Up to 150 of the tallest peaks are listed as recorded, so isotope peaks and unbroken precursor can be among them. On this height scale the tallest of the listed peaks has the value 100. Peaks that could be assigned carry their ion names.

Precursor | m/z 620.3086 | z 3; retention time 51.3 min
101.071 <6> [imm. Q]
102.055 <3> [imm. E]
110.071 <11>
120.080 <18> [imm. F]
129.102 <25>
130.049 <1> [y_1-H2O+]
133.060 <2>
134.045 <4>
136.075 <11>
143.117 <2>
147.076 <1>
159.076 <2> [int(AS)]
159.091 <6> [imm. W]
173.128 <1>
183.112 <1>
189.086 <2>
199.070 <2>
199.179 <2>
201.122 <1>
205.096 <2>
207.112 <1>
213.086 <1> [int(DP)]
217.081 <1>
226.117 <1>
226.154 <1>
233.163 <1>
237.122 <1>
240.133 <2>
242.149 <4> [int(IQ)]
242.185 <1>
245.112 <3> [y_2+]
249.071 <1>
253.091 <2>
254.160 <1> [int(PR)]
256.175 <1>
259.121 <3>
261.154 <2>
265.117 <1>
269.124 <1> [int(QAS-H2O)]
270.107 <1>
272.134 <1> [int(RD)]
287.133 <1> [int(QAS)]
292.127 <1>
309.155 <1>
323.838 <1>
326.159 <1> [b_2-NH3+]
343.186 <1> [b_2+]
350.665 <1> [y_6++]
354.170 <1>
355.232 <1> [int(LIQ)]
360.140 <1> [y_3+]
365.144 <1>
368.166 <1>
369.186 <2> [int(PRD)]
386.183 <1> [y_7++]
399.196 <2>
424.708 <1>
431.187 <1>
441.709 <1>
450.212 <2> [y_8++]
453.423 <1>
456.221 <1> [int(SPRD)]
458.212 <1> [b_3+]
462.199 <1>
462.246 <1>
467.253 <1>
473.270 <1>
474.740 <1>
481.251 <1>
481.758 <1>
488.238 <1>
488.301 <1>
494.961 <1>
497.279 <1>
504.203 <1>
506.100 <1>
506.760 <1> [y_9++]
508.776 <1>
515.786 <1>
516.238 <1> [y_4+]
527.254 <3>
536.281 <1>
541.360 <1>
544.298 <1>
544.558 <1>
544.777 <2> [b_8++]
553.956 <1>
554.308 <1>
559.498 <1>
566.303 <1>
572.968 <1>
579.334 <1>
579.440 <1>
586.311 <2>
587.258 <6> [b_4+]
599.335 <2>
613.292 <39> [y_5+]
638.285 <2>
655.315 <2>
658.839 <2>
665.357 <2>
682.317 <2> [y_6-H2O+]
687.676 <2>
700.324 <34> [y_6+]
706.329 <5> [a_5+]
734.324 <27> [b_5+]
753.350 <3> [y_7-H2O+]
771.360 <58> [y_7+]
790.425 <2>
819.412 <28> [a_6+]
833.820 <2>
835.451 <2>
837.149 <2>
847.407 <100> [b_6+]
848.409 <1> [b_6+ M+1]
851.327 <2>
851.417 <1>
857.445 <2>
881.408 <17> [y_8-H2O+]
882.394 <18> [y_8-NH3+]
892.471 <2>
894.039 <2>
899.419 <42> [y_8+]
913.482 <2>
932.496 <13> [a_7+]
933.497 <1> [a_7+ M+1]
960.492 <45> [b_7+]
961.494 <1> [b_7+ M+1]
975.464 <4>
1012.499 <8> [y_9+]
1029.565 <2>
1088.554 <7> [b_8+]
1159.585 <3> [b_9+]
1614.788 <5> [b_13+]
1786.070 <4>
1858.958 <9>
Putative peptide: WRDEFLIQASPRDPE 0.99
Chemical formula: C83H123N23O26
Calculated monoisotopic mass: 1857.9010 Da
Intensity explained: 76%
Organism: Bos taurus
Measured neutral mass: 1857.904 Da

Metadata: Species sampled: Bos taurus. Immunopeptidomics of Theileria parva-infected bovine lymphocyte cell lines with defined BoLA genotypes, to identify parasite peptides presented by BoLA-I and BoLA-DR as candidate T-cell antigens. These runs hold BoLA-DR (ILA-21) eluted peptides from individual cell lines, split into pooled odd and even HPLC fractions. These are peptides measured without any protease digest.